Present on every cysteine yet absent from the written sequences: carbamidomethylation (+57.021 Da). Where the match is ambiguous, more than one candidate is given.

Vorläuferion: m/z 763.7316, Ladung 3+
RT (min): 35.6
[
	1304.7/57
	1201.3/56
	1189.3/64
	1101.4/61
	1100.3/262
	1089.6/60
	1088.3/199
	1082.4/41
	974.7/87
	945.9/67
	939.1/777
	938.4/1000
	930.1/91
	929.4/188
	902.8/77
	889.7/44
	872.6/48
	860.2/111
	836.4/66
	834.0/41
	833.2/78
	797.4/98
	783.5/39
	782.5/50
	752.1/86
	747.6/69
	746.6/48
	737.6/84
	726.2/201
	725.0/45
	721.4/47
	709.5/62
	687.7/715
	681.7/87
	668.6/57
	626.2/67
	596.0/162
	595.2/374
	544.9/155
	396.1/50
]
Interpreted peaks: b(4)-H2O (396.1); y(10)^2 (544.9); y(11)^2 (595.2); y(19)-H2O^3 (681.7); y(19)^3 (687.7); y(13)^2 (709.5); y(6) (726.2); y(7) (797.4); y(15)^2 (833.2); b(8) (872.6); y(16)^2 (889.7); y(17)-H2O^2 (929.4); y(17)^2 (938.4); b(10)-H2O (1082.4); y(10) or y(20)^2 (1088.3); b(10) (1100.3); b(10) M+1 (1101.4); y(11) (1189.3); b(11) (1201.3)
Sequences that fit:
  IDGKPITFLDTPGHAAFTTMR - 0.99
Chemical formula: C103H161N27O30S
Precursor error: +4.6 ppm
Bonds covered: 9 of 20
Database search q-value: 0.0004
From protein: Translation initiation factor IF-2 (infB, A0A2T5IKA0)
Observed mass: 2288.173 Da
Order taken from the database: I1-D2, G3-K4, T7-F8, L9-D10, P12-H14, A16-R21

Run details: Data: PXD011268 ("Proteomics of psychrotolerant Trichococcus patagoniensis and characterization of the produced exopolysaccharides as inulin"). Species of origin: Trichococcus patagoniensis. Sample details: strain: DSM 18806T; material: cells; treatment: growth at 0 °C; extract: French press lysate, in-gel tryptic digest; fraction: gel slice b. The peptides result from digestion with trypsin. Instrument = LTQ Orbitrap; fragmentation = CID. MS2 resolution: low (0.5 m/z tolerance).